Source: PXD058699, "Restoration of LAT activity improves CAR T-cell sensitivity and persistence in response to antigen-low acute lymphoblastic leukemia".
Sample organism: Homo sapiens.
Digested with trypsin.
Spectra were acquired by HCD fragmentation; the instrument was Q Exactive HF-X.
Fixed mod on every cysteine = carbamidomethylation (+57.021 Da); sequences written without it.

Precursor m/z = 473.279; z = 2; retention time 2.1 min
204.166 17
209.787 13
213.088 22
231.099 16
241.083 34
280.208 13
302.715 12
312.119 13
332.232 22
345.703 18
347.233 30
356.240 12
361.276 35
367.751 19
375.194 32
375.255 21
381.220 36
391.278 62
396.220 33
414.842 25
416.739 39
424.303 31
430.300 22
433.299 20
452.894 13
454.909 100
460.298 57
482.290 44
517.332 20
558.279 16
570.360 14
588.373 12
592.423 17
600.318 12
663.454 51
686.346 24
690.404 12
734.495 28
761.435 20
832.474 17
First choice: LAAK(+4.03)S(+79.97)PIR(+6.02)
Certainty: secure
PTMs: a SILAC label on K4, phosphorylation on S5 and a heavy SILAC label on R8
Theoretical neutral mass: 944.5454 Da
Explained intensity: 39%
Species: Homo sapiens
Neutral mass: 944.543 Da
Residues whose order the peaks leave open: P6-R8
Annotated peaks:
391.278: y3
558.279: y4
690.404: y5
345.703: y5++
761.435: y6
381.220: y6++
832.474: y7
416.739: y7++
460.298: y4-H3PO4
592.423: y5-H3PO4
663.454: y6-H3PO4
332.232: y6-H3PO4++
734.495: y7-H3PO4
367.751: y7-H3PO4++